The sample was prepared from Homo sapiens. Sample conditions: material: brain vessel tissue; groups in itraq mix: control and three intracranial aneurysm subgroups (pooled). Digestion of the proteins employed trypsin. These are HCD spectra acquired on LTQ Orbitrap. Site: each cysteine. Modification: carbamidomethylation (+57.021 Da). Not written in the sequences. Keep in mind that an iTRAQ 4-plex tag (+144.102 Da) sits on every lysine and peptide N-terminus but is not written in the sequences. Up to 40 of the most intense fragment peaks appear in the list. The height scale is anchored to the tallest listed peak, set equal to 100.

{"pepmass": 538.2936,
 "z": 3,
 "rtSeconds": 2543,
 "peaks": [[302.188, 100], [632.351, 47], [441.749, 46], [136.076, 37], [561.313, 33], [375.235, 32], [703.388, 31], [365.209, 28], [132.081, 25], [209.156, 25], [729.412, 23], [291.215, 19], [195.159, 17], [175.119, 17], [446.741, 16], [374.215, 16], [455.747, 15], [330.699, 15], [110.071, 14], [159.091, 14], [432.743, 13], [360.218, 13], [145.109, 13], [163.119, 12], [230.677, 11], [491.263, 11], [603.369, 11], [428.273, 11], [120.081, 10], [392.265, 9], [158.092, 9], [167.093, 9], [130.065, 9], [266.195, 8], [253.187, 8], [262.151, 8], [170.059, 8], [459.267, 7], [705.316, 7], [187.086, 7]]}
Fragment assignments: 175.119 = y1 +R | 262.151 = y2 +S | 375.235 = y3 +L | 561.313 = y4 +W | 632.351 = y5 +A | 703.388 = y6 +A | 209.156 = b1++ +K | 603.369 = b3 +AD | 302.188 = b3++ | 330.699 = b4++ +G | 374.215 = b5++ +S | 455.747 = b6++ +Y | 491.263 = b7++ +A | 158.092 = y1-NH3 | 729.412 = b5-H2O | 365.209 = b5-H2O++ | 446.741 = b6-H2O++ | 136.076 = imm(Y) | 159.091 = imm(W) | 145.109 = cleaved tag
Hits:
- KADGSYAAWLSR [99%]
Formula: C67[13C]6H113N19[15N]2O20; Precursor error: -1.4 ppm; Bond coverage: 10 of 11; Measured neutral mass: 1611.859 Da